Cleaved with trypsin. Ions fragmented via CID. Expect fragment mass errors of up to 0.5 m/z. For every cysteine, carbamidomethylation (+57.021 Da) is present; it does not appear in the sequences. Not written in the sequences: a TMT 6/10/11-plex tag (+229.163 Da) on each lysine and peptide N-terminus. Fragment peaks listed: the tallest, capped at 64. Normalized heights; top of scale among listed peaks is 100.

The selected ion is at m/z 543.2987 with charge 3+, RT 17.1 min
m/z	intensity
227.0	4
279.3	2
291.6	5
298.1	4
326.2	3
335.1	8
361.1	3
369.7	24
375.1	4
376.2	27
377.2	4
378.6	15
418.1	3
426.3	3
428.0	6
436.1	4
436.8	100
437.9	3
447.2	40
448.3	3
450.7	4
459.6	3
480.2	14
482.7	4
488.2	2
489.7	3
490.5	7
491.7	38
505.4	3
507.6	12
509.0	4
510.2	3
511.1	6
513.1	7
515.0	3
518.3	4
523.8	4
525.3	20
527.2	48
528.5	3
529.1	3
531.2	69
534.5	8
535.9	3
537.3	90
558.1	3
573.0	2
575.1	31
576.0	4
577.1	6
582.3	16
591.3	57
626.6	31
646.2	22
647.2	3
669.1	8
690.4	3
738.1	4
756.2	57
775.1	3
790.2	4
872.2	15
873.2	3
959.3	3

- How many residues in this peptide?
  Its length is 11 residues.

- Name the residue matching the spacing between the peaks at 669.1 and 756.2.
  It works out to 87.1, which fits serine (S) (residue mass 87.0).

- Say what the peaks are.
  376.2 y1
447.2 y2
575.1 y3
646.2 y4
775.1 y5
872.2 y6
436.8 y6++
959.3 y7
480.2 y7++
523.8 y8++
669.1 b4
335.1 b4++
756.2 b5
378.6 b5++
491.7 b7++
527.2 b8++
591.3 b9++
626.6 b10++
369.7 b5-H2O++
582.3 b3 or b9-H2O++
537.3 precursor-H2O+++
377.2 y1 isotope
448.3 y2 isotope
576.0 y3 isotope
647.2 y4 isotope
873.2 y6 isotope

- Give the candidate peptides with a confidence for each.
  TNHSSPEAQAK
Conf.: 0.99

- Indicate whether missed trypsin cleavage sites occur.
  No missed sites.

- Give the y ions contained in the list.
  y1, y2, y3, y4, y5, y6, y7 and y8.